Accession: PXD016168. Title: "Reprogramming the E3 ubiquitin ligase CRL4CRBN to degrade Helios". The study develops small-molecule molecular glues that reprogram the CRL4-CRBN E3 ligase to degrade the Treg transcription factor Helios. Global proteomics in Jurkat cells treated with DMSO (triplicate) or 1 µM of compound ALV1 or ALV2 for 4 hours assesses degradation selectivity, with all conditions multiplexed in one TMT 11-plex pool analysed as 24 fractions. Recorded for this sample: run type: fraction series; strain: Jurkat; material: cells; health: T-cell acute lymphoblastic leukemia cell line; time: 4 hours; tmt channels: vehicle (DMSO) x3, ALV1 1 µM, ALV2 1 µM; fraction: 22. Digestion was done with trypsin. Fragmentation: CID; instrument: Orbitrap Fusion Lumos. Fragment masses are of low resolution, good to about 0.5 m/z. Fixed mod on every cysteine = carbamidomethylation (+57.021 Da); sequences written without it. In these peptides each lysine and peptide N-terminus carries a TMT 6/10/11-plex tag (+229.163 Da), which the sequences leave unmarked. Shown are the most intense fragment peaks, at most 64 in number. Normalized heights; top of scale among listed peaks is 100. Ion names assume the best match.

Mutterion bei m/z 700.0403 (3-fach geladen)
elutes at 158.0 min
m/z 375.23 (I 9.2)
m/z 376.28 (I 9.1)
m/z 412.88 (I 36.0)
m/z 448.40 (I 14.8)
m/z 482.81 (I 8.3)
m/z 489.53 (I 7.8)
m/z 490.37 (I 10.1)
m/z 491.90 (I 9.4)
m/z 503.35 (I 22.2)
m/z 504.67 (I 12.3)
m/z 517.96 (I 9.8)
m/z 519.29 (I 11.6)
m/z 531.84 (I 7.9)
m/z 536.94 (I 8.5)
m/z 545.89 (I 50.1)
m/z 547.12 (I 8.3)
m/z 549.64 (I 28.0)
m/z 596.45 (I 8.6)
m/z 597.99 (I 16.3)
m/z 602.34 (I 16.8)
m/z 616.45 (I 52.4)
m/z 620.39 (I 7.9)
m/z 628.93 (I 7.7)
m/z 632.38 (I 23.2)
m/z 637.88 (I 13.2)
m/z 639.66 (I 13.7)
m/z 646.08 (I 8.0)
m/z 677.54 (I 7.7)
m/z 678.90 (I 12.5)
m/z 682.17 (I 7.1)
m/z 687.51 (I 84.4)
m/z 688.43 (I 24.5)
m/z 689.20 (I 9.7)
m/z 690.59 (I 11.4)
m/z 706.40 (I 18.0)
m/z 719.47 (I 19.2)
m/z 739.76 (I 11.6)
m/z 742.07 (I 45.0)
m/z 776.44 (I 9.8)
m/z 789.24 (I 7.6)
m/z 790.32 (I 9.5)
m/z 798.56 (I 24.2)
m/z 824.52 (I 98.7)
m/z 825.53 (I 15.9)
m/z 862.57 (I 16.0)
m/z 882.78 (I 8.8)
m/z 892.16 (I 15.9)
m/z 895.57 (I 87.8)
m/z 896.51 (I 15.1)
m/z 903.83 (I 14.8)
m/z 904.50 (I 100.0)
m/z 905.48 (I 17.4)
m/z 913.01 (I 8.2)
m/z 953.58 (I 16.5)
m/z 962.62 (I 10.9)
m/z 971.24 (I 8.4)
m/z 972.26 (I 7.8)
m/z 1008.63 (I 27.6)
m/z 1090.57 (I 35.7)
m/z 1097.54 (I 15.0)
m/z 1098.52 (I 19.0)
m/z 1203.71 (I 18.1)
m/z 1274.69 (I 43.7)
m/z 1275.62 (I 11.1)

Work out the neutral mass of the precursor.
2097.099 Da, which is the difference m/z − 1.00728 multiplied by 3.

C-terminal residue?
Arginine [R].

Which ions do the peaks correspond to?
y3 (375.23) | y4 (503.35) | y5 (616.45) | y6 (687.51) | y7 (824.52) | y7^2+ (412.88) | y8 (895.57) | y8^2+ (448.40) | y9 (1008.63) | y10^2+ (597.99) | y12^2+ (690.59) | b2 (519.29) | b3 (632.38) | b4 (719.47) | b5 (776.44) | b6 (904.50) | b7 (1090.57) | b7^2+ (545.89) | b8 (1203.71) | b8^2+ (602.34) | b9 (1274.69) | b9^2+ (637.88) | b10^2+ (706.40) | b11^2+ (742.07) | b12^2+ (798.56) | b13^2+ (862.57) | b14^2+ (913.01) | b15^2+ (962.62) | b9-H2O^2+ (628.93) | b15-H2O^2+ (953.58) | y6 isotope (688.43) | y7 isotope (825.53) | y8 isotope (896.51) | b6 isotope (905.48) | b9 isotope (1275.62)

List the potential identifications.
CELSGQWLAHAIQTVR - firm